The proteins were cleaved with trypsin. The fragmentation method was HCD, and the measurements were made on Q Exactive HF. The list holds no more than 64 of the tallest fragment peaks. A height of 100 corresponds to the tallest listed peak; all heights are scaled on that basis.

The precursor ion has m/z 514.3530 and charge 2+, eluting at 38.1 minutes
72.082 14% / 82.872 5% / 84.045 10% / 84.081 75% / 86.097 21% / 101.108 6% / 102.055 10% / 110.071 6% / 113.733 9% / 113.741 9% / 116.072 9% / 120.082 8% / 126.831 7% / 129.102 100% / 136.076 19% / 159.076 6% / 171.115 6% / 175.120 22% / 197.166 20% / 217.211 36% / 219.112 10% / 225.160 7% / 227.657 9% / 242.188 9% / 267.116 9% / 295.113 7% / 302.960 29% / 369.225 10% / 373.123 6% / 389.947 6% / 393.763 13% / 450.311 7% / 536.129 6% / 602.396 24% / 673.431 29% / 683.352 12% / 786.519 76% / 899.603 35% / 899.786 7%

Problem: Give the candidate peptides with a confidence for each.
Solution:
#1 KLLASLVKR 0.99

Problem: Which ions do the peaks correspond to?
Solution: y1 (175.120) | y5 (602.396) | y6 (673.431) | y7 (786.519) | y7^2 (393.763) | y8 (899.603) | y8^2 (450.311) | b2 (242.188) | b2-NH3 (225.160) | a1 (101.108) | imm(V) (72.082) | imm(K-NH3) (84.081) | imm(L/I) (86.097)

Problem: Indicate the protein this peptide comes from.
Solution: Transcription intermediary factor 1-beta (TRIM28, Q13263), residues 254 to 262.